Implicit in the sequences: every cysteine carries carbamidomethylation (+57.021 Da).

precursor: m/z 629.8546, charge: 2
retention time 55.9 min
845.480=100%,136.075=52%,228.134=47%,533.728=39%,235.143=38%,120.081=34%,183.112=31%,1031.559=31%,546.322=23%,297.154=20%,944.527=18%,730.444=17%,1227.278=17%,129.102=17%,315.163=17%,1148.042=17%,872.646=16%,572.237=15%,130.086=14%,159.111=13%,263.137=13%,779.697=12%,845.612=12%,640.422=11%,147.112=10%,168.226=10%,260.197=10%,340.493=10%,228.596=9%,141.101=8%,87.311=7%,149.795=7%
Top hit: LNSVDALSQALK
Confidence in the match: 99%
Modifications: none; Calculated mass: 1257.6929 Da; Share of listed intensity explained: 47%; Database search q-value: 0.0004; Residues the ladder does not order: L1-N2, A6-L7, S8-A10
Interpreted peaks:
y(1) 147.11
y(2) 260.20
y(5) 546.32
y(7) 730.44
y(8) 845.48
y(9) 944.53
y(10) 1031.56
b(2) 228.13
b(3) 315.16
y(1)-H2O 129.10
y(1)-NH3 130.09
b(3)-H2O 297.15

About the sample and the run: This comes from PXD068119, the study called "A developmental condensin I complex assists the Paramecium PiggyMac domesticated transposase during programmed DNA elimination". Source organism: Paramecium tetraurelia. Proximity-labelled proteins separated in gel; plugs destained, reduced (DTT), alkylated (IAA), trypsin digested, ZipTip desalted; nano-LC C18 98-min gradient on Q Exactive Plus, positive mode, Top20 HCD DDA. Protease for the digest: trypsin.